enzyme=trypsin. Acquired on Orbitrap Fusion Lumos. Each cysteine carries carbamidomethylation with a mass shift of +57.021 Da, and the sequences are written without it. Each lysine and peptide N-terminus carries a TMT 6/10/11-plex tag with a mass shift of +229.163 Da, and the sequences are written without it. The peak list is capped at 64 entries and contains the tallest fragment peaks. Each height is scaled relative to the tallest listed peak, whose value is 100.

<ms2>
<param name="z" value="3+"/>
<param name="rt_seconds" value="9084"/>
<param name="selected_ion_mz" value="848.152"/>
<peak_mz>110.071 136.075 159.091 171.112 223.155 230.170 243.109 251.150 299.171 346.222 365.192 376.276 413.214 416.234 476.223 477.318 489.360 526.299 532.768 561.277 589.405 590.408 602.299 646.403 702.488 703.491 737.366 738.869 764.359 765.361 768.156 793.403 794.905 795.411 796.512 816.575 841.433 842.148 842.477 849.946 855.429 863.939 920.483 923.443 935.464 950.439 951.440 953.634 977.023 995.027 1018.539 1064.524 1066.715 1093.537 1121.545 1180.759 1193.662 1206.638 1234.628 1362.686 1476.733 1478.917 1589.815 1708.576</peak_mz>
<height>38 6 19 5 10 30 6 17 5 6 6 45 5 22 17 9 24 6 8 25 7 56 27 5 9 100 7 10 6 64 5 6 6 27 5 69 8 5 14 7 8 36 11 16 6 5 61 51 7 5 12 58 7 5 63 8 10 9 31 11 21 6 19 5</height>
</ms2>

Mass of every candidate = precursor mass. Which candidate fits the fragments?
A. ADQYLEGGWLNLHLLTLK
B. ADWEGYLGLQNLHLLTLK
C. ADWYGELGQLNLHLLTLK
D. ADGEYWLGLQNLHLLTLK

D, sequence ADGEYWLGLQNLHLLTLK.

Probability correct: 0.99
Peak assignments: 110.071 is immonium H, 136.075 is immonium Y, 159.091 is immonium W, 171.112 is internal LG, 223.155 is internal LH-CO, 230.170 is tag ion, 243.109 is internal QN, 251.150 is internal LH, 299.171 is internal GLQ, 365.192 is internal NLH, 376.276 is y1, 413.214 is internal GLQN, 416.234 is b2, 477.318 is y6++, 489.360 is y2, 590.408 is y3, 602.299 is b4, 646.403 is y9-NH3++, 703.491 is y4, 737.366 is a5, 765.361 is b5, 796.512 is y12++, 816.575 is y5, 842.148 is parent-H2O+++, 842.477 is parent-NH3+++, 855.429 is b13-NH3++, 863.939 is b13++, 920.483 is b14++, 923.443 is a6, 951.440 is b6, 953.634 is y6, 977.023 is b15++, 1018.539 is b16-H2O++, 1064.524 is b7, 1066.715 is y7, 1121.545 is b8, 1180.759 is y8, 1206.638 is a9, 1234.628 is b9, 1362.686 is b10, 1476.733 is b11, 1478.917 is y11, 1589.815 is b12